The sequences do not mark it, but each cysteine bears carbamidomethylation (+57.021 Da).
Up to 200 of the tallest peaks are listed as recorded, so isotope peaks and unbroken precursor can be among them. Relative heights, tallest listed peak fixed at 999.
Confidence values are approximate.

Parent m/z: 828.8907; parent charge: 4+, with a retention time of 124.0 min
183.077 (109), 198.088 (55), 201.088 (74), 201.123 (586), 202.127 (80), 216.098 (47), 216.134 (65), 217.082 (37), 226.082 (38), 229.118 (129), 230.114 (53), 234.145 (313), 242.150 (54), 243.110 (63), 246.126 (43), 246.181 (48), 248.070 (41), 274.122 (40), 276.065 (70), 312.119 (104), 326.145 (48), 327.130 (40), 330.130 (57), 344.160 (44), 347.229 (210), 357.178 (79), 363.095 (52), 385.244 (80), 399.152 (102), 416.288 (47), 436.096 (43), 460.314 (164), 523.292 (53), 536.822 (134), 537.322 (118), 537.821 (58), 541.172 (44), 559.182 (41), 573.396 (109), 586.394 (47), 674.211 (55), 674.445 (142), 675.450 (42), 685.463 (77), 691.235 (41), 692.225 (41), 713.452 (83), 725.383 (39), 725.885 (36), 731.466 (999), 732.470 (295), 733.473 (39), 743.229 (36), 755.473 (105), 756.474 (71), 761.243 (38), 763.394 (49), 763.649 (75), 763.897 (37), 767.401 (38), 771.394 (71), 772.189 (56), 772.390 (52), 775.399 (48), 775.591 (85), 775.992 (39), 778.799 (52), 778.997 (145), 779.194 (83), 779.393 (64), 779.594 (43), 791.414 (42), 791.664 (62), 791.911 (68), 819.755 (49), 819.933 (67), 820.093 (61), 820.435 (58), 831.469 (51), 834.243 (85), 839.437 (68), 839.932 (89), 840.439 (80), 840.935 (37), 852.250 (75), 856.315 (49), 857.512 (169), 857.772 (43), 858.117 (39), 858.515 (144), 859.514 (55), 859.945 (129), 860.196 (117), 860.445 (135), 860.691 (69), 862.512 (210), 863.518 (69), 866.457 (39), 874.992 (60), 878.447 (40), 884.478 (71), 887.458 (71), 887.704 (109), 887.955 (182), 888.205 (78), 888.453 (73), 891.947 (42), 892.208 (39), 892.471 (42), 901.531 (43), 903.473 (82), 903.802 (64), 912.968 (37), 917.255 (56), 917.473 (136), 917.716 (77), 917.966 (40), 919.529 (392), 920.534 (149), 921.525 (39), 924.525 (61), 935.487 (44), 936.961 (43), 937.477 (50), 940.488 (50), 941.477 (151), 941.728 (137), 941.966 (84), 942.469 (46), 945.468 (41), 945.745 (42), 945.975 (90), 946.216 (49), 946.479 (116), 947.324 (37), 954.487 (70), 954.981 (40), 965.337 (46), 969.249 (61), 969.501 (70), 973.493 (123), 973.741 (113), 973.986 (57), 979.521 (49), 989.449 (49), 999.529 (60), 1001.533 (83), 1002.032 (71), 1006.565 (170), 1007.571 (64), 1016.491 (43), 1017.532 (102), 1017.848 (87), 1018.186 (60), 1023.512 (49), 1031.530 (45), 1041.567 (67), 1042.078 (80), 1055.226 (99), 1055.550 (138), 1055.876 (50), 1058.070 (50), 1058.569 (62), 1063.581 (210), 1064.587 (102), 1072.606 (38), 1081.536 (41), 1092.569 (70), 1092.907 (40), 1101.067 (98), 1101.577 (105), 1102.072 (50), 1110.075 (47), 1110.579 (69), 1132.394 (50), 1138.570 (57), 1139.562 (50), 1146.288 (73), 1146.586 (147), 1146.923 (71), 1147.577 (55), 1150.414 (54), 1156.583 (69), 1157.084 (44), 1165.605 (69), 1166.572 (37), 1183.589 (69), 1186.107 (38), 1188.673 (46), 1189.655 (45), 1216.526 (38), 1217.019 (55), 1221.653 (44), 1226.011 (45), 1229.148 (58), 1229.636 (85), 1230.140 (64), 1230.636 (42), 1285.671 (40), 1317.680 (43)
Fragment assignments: 234.145 y2 +SK, 347.229 y3 +I, 460.314 y4 +L, 573.396 y5 +L, 674.445 y6 +T, 731.466 y7 +G, 862.512 y8 +M, 919.529 y9 +G, 1006.565 y10 +S, 1063.581 y11 +G, 1221.653 y13 +GT, 887.458 y19²⁺, 1110.075 y23²⁺, 201.088 b2 +EA, 330.130 b3 +E, 692.225 b6 +SCD, 852.250 b7 +C, 965.337 b8 +L, 1150.414 b10 +QG, 216.134 y2-H2O, 713.452 y7-H2O, 523.292 y11-H2O²⁺, 1317.680 y15-H2O, 935.487 y20-NH3²⁺, 999.529 y21-NH3²⁺, 1101.067 y23-H2O²⁺, 183.077 b2-H2O, 312.119 b3-H2O, 399.152 b4-H2O, 559.182 b5-H2O, 674.211 b6-H2O, 834.243 b7-H2O, 947.324 b8-H2O, 1132.394 b10-H2O, 1216.526 b24-H2O²⁺, 198.088 internal GGT-H2O, 216.098 internal GGT, 326.145 internal THS, 363.095 internal SCD, 385.244 internal GTLL, 436.096 internal CDC, 675.450 y6 M+1, 732.470 y7 M+1, 733.473 y7 M+2, 863.518 y8 M+1, 887.955 y19²⁺ M+1, 888.453 y19²⁺ M+2, 920.534 y9 M+1, 1007.571 y10 M+1, 1064.587 y11 M+1, 1101.577 y23-H2O²⁺ M+1, 1102.072 y23-H2O²⁺ M+2, 1110.579 y23²⁺ M+1, 1217.019 b24-H2O²⁺ M+1
Candidates, best first:
#1 EAESCDCLQGFQLTHSLGGGTGSGMGTLLISK picked at isotope +1 0.75
#2 EAESCDCLQGFQ(deam)LTHSLGGGTGSGMGTLLISK 0.05
#3 EAESCDCLQGFQ(deam)LTHSLGGGTGSGMGTLLLSK 0.05
Precursor neutral mass: 3311.534 Da (M+1 peak)

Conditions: This sample is of Homo sapiens origin. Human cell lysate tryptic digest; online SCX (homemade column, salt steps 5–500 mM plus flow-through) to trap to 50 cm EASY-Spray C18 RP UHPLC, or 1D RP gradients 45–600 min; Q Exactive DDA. Sample conditions: run type: fraction series; material: cell lysate tryptic digest; method: 2D SCX-RP UHPLC-MS/MS, long gradients; fraction: SCX 100 mM salt step. The peptides come from proteins digested with trypsin. Fragmentation type: HCD.